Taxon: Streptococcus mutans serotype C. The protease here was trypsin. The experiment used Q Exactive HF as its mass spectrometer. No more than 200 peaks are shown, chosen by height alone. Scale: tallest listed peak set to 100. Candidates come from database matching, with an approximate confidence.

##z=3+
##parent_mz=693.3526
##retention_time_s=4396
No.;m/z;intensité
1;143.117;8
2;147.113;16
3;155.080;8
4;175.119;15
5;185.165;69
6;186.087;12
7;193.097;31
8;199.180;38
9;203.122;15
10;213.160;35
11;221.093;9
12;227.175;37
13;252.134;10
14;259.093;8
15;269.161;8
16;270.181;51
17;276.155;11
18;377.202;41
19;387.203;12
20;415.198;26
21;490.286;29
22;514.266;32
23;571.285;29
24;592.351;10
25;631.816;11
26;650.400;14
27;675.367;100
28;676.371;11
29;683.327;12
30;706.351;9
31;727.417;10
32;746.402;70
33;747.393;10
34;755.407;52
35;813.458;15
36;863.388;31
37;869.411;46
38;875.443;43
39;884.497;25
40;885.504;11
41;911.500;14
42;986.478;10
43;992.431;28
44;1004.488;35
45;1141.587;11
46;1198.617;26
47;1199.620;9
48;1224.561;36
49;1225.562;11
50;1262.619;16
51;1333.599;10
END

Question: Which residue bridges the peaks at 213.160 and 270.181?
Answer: The gap amounts to 57.021; the matching residue is glycine (G) at residue mass 57.021.

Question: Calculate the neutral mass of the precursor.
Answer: The value is 2077.036 Da, the product of (m/z − 1.00728) and 3.

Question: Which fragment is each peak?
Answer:
  147.113 y1
  155.080 int. PG
  185.165 a2
  186.087 int. GQ
  193.097 int. GY-CO
  213.160 b2
  221.093 int. GY
  252.134 int. PPG
  259.093 int. EE
  270.181 b3
  276.155 y2
  377.202 y3
  415.198 int. PPGY
  490.286 y4
  514.266 int. PPGYV
  571.285 int. PPGYVG
  675.367 y6
  676.371 y6 isotope
  727.417 a8
  746.402 y7
  755.407 b8
  869.411 y16++
  875.443 y8
  911.500 b10
  986.478 y9-H2O
  1004.488 y9
  1224.561 y11
  1225.562 y11 isotope

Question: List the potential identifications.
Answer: LVGAPPGYVGYEEAGQLTEK (confident, 99%)